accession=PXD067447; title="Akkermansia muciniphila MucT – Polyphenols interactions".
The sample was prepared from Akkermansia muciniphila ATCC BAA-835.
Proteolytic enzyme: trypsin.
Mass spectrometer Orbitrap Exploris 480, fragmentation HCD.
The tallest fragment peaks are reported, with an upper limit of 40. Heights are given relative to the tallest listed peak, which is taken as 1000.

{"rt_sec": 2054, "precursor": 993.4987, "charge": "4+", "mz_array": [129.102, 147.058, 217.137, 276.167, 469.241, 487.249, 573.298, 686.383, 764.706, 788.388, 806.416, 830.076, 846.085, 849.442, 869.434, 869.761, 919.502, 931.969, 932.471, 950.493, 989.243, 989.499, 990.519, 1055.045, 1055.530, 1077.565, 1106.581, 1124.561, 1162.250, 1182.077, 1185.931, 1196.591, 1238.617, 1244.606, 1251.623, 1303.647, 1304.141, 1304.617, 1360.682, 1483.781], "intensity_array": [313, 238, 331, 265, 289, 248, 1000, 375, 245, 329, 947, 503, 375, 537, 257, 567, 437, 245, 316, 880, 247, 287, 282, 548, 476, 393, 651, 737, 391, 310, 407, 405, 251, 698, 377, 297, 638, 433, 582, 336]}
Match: GGSTLALGGVLKEYHPPTDSQPWKDTEGVTYLPAETR (about even, 45%) / GGSTLALGGVLKEYHPPTDSQPWKDTEGVTYIPAETR (about even, 45%)
Mass alone cannot separate the I and L versions.
Fragment matches for the first candidate: [(573.298, "y5"), (950.493, "y8"), (1124.561, "y30+++"), (1244.606, "y22++"), (1106.581, "y10"), (1304.141, "y23-H2O++"), (1055.045, "b21++"), (849.442, "y7"), (830.076, "y22+++"), (1304.617, "y23-NH3++"), (1185.931, "y32+++"), (1196.591, "b23++"), (1162.250, "y31+++"), (1251.623, "b24-H2O++"), (686.383, "y6"), (1483.781, "b15"), (932.471, "y8-H2O"), (469.241, "b6-H2O"), (989.499, "precursor-NH3++++ M+1"), (276.167, "y2"), (487.249, "b6"), (989.243, "precursor-NH3++++"), (931.969, "y16++")]